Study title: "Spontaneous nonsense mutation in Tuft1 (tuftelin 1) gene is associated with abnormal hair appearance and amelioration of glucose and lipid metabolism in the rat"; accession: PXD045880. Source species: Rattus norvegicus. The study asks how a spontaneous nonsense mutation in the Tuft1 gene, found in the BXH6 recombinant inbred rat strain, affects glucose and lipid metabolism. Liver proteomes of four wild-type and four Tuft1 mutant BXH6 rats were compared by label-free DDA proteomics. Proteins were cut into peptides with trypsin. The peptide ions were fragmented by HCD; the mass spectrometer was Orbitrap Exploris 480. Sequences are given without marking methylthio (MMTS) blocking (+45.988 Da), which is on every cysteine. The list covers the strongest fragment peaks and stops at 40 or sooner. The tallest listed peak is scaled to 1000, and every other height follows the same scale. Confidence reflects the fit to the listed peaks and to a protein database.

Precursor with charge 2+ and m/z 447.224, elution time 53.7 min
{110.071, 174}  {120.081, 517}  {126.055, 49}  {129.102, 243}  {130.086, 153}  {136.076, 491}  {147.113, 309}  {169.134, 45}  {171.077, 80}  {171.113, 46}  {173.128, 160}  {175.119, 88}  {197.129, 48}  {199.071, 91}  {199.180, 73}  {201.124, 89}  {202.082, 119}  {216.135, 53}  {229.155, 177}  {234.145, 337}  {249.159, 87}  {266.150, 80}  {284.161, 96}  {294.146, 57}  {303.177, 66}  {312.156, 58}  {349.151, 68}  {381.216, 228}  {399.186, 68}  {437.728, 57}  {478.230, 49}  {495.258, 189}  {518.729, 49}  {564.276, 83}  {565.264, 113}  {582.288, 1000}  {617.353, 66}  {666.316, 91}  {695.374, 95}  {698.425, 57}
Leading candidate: [Gln->pyro-Glu]-QSISNFSK
Estimated confidence: 99%
Modified residues: cyclisation to pyroglutamate on the N-terminus
Elemental formula: C39H60N10O14
Matched intensity: 71%
Cleavages seen: 6 of 7
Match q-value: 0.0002
Protein: Cytochrome P450 2C12, female-specific (Cyp2c12, P11510)
Position in protein: 52-59
Protein's organism: Rattus norvegicus
Fragment assignments: 120.081: F immonium, 129.102: y1-H2O, 130.086: y1-NH3, 147.113: y1, 171.077: a2, 173.128: int SI-CO, 199.071: b2, 201.124: int SI, 202.082: int SN, 216.135: y2-H2O, 234.145: y2, 284.161: a3, 294.146: b3-H2O, 312.156: b3, 349.151: int SNF, 381.216: y3, 399.186: b4, 478.230: y4-NH3, 495.258: y4, 564.276: y5-H2O, 565.264: y5-NH3, 582.288: y5, 695.374: y6